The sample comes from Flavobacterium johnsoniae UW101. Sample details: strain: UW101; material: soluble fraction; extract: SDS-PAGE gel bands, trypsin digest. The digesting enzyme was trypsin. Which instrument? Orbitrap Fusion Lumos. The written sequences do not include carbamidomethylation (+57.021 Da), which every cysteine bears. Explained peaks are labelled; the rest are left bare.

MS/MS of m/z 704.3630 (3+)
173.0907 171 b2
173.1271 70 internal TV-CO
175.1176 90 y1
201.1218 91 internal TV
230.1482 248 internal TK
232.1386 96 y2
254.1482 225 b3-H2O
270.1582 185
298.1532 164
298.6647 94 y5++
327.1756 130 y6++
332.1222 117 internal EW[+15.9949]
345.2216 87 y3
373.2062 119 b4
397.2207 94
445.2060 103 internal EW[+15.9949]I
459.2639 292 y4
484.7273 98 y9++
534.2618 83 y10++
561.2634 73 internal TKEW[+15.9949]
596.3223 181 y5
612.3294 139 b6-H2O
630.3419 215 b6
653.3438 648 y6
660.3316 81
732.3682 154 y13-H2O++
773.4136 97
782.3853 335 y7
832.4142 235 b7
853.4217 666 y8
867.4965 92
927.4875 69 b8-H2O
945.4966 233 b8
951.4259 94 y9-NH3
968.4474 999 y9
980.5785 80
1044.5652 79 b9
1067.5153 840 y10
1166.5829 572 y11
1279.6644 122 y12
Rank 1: ATVTKEW[+15.9949]IVVDAEGHNLGR (0.90)
Mods: oxidation on W7; Molecular formula: C92H147N27O30; Calculated mass: 2110.0807 Da; Precursor error: -6.4 ppm; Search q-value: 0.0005; Protein match: Large ribosomal subunit protein uL13 (rplM, A5FJH1); Residues whose order the peaks leave open: A1-T2, V3-T4, K5-E6